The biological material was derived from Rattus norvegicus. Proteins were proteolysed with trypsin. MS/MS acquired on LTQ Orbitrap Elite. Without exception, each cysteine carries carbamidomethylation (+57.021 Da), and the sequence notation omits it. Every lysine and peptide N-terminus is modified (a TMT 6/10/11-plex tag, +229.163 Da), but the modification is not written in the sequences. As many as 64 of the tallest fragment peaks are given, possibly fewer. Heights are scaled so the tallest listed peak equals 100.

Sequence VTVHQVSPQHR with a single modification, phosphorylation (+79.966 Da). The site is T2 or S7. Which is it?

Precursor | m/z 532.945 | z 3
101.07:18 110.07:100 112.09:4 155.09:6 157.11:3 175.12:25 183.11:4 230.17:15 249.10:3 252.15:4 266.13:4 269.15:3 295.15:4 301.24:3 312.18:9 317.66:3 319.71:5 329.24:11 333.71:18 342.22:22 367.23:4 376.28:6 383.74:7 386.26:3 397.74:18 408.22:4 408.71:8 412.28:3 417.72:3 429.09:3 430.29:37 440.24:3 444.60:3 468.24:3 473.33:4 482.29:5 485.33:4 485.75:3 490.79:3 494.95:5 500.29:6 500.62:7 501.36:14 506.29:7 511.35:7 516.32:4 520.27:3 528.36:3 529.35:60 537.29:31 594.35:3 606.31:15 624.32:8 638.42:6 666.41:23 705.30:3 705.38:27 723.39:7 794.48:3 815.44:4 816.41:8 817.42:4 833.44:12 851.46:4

Position of the modification: S7. Written out: VTVHQVS[+79.9663]PQHR. b2 at 430.29, b3 at 529.35 and b4 at 666.41: consistent with S7, not with T2.

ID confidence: almost certain, 99%
Interpreted peaks:
175.12 → y1
312.18 → y2
440.24 → y3
537.29 → y4
269.15 → y4^2
329.24 → b1
430.29 → b2
529.35 → b3
666.41 → b4
333.71 → b4^2
397.74 → b5^2
157.11 → y1-18
295.15 → y2-17
520.27 → y4-17
606.31 → y5-98
705.38 → y6-98
833.44 → y7-98
485.75 → y8-98^2
412.28 → b2-18
511.35 → b3-18
301.24 → a1
501.36 → a3
638.42 → a4
500.29 → p-98^3
266.13 → int(HQ)
101.07 → immonium Q
110.07 → immonium H
112.09 → immonium R-17
230.17 → cleaved tag
500.62 → p-98^3 M+1